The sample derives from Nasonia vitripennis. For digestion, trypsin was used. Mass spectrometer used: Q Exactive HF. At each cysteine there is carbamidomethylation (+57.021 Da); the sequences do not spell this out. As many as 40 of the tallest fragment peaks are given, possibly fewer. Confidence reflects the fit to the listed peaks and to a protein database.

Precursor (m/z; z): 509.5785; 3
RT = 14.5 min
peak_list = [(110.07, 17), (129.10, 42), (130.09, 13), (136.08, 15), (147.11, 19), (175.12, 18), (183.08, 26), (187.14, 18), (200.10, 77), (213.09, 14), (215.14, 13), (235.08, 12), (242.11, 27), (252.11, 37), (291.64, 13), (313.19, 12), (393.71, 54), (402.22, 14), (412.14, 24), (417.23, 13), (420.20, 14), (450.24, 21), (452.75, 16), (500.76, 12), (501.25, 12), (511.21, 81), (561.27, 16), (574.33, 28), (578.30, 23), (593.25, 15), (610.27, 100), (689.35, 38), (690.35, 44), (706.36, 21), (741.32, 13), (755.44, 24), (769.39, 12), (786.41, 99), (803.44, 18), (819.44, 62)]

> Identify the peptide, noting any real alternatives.
NHCVVMPDANKNK (99%)

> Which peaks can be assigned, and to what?
110.07	H immonium
129.10	y(1)-H2O
130.09	y(1)-NH3
147.11	y(1)
213.09	internal PD
235.08	b(2)-NH3
252.11	b(2)
393.71	y(7)^2+
412.14	b(3)
511.21	b(4)
574.33	y(5)
593.25	b(5)-NH3
610.27	b(5)
741.32	b(6)
769.39	y(7)-NH3
786.41	y(7)
Another precursor seems to contribute: AQLQQGM(ox)VK [z=2] - b(2) 200.10, b(3) 313.19, y(4) 450.24, y(5) 578.30, y(6) 706.36, y(7) 819.44